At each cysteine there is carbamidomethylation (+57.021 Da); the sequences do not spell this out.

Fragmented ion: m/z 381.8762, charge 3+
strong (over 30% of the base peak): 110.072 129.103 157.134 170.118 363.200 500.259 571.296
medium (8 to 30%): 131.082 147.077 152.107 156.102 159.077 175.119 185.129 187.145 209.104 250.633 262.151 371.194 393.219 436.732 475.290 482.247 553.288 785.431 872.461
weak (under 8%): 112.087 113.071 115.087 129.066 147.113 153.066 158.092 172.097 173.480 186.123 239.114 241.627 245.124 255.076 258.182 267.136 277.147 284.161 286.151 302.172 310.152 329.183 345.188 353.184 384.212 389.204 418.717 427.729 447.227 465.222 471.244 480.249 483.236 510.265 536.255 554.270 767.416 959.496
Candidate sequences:
#1 LASSK(hib)AHTSR (confidence 90%)
Modifications: hydroxyisobutyrylation on K5
Formula: C47H82N16O17
Mass error: +2.1 ppm
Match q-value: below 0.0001
Precursor neutral mass: 1142.607 Da
Stretches of unproven order: L1-A2
Peak annotations:
- 571.296: y5
- 500.259: y4
- 363.200: y3
- 157.134: a2
- 110.072: immonium H
- 175.119: y1
- 785.431: y6
- 262.151: y2
- 209.104: int AH
- 872.461: y7
- 185.129: b2
- 250.633: y4++
- 371.194: int SSK(hib)-H2O
- 131.082: int AS-CO
- 159.077: int AS
- 436.732: y7++
- 553.288: y5-H2O
- 482.247: y4-H2O
- 393.219: y6++
- 286.151: y5++
- 239.114: int HT
- 427.729: y7-H2O++
- 483.236: y4-NH3
- 241.627: y4-H2O++
- 480.249: y8++
- 310.152: int AHT
- 302.172: int SK(hib)
- 389.204: int SSK(hib)
- 554.270: y5-NH3
- 158.092: y1-NH3
- 245.124: y2-NH3
- 384.212: y6-H2O++
- 345.188: y3-H2O
- 284.161: int SK(hib)-H2O
- 277.147: y5-H2O++
- 767.416: y6-H2O
- 959.496: y8
- 510.265: int SK(hib)AH
- 471.244: y8-H2O++
- 112.087: immonium R-NH3

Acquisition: In terms of species, the sample is from Mus musculus. Protein cleavage by trypsin. MS/MS on Q Exactive Plus, fragmentation by HCD.